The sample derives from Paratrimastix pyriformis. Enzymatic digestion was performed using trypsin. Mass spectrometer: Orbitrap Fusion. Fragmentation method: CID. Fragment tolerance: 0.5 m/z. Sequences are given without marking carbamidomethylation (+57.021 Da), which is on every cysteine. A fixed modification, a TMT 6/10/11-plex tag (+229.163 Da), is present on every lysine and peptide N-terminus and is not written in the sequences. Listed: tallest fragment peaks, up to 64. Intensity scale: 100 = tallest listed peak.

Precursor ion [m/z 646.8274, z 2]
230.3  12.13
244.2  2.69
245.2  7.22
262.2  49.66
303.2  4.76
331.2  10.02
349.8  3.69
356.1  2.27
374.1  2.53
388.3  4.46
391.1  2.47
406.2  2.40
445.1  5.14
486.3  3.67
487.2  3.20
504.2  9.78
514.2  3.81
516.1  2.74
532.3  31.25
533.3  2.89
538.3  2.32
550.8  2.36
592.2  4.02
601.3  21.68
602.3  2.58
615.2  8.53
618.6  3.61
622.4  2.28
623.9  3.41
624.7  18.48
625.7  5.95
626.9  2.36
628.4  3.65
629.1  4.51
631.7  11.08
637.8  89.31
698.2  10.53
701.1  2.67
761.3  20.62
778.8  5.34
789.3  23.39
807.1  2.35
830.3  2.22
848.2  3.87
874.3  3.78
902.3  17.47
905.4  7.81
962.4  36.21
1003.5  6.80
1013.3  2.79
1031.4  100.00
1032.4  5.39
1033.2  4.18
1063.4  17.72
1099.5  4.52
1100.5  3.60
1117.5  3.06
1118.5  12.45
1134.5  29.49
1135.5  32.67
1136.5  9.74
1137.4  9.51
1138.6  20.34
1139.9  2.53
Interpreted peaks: 262.2 -> y2, 391.1 -> y3, 504.2 -> y4, 761.3 -> y6, 905.4 -> y8, 962.4 -> y9, 331.2 -> b1, 388.3 -> b2, 445.1 -> b3, 532.3 -> b4, 789.3 -> b6, 902.3 -> b7, 1031.4 -> b8, 1118.5 -> b9, 245.2 -> y2-NH3, 374.1 -> y3-NH3, 486.3 -> y4-H2O, 830.3 -> y7-H2O, 514.2 -> b4-H2O, 303.2 -> a1, 601.3 -> a5, 1003.5 -> a8, 637.8 -> prec-H2O++, 533.3 -> b4 iso1, 1032.4 -> b8 iso1
Matches:
- TGGSPCLESR | confident
Molecular formula: C49[13C]4H90N15[15N]O19S
Cleavages seen: 8 of 9
Source protein: Uncharacterized protein (PAPYR_7042, A0ABQ8UL04)
Taxon: Paratrimastix pyriformis
Observed mass: 1291.640 Da